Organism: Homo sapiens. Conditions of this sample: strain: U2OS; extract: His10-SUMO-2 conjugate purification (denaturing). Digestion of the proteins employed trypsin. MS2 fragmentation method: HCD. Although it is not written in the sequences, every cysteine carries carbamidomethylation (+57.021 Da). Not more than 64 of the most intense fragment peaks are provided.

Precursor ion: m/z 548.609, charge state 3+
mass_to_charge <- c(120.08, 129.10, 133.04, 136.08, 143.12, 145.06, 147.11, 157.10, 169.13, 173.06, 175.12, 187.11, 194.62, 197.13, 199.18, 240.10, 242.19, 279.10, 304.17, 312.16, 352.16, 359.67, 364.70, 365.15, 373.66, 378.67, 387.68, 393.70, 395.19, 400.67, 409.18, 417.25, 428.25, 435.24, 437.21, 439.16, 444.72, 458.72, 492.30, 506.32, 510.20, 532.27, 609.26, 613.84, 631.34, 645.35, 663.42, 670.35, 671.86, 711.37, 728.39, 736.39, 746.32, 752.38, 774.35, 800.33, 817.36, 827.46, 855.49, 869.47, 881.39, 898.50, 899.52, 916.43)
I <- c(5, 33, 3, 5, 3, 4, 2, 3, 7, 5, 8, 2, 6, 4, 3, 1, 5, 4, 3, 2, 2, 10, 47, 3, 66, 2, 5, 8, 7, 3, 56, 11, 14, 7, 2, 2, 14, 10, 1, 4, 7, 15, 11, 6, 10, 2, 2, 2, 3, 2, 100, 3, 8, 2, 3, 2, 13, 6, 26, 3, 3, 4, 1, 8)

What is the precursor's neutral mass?
Using (m/z − 1.00728) × 3, the mass is 1642.805 Da.

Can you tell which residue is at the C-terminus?
R, arginine.

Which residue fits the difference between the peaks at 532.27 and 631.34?
The difference is 99.07, which corresponds to valine (V), residue mass 99.07.

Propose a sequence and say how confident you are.
[Carbamyl]-EEHAVHAVPVDLER
ID confidence: 0.99

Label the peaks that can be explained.
  145.06 a1
  169.13 int. VP-CO
  173.06 b1
  175.12 y1
  197.13 int. VP
  312.16 int. PVD
  364.70 y6++
  373.66 b6++
  409.18 b7++
  417.25 y3
  437.21 int. EHAV
  439.16 b3
  458.72 b8++
  510.20 b4
  532.27 y4
  609.26 b5
  631.34 y5
  671.86 y12++
  711.37 y6-NH3
  728.39 y6
  736.39 y13++
  746.32 b6
  817.36 b7
  827.46 y7
  898.50 y8
  916.43 b8

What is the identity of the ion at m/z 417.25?
The ion y3 accounts for m/z 417.25: the last 3 residues (LER), charge 1+.